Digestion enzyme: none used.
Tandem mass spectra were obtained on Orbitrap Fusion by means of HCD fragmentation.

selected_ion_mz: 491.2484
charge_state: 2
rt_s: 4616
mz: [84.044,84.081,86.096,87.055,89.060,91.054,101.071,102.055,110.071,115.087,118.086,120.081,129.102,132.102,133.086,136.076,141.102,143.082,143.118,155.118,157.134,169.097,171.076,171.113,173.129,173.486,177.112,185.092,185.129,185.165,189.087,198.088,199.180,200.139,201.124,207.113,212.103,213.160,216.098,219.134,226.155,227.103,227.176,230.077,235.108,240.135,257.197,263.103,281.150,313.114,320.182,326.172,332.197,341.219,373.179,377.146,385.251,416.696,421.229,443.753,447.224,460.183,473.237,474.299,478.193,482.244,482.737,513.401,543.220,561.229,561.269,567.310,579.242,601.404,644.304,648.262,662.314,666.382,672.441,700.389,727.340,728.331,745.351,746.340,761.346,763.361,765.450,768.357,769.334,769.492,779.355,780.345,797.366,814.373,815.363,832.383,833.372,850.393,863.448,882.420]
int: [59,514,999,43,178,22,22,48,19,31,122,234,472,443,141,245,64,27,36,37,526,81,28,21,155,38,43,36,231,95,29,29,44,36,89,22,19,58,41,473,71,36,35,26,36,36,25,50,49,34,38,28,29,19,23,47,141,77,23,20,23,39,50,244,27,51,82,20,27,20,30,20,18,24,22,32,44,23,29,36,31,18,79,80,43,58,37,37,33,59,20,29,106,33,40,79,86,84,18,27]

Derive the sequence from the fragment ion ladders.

In neutral form, the 2+ precursor at m/z 491.2484 has a mass of 980.482 Da.

y series, read from the C-terminus, starting from water plus a proton (19.018):
y1 132.102: +113.084 = L/I
y2 219.134: +87.032 = S
y3 320.182: +101.048 = T
y4 421.229: +101.047 = T
y? 797.366: +376.137 = an unassigned stretch
Final y -> MH+: 184.12 = perhaps A + L/I (order unknown)

Reading the b ions from the N-terminus, with a proton (1.007) as the start:
b2 185.129: +184.122 = perhaps A + L/I (order unknown)
b3 332.197: +147.068 = F
b4 447.224: +115.027 = D
b5 561.269: +114.045 = N
b6 662.314: +101.045 = T
b7 763.361: +101.047 = T
b8 850.393: +87.032 = S
Spacing between the final b ion and MH+ minus water: 113.09 = L/I

Combined: [gap 184.122]FDNTTSL. These steps give only the mass of each gap. L stands for leucine or isoleucine, which have the same mass.

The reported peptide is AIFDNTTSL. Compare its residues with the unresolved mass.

- AI: calculated 184.121, observed 184.122
The peptide's calculated mass is 980.481 Da.

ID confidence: high, 99%
Peak assignments: 86.096 (imm L/I); 157.134 (a2); 219.134 (y2); 132.102 (y1); 120.081 (imm F); 185.129 (b2); 797.366 (y7); 201.124 (y2-H2O); 833.372 (b8-NH3); 850.393 (b8); 482.737 (p-NH3^2+); 746.340 (b7-NH3); 832.383 (b8-H2O); 745.351 (b7-H2O); 763.361 (b7); 482.244 (p-H2O^2+); 263.103 (int. FD); 377.146 (int. FDN); 662.314 (b6); 87.055 (imm N); 216.098 (int. NT); 320.182 (y3); 235.108 (int. FD-CO); 561.269 (b5); 189.087 (int. TS); 780.345 (y7-NH3); 332.197 (b3); 198.088 (int. NT-H2O); 171.076 (int. TS-H2O); 478.193 (int. FDNT); 230.077 (int. DN); 421.229 (y4); 447.224 (b4); 644.304 (b6-H2O); 779.355 (y7-H2O)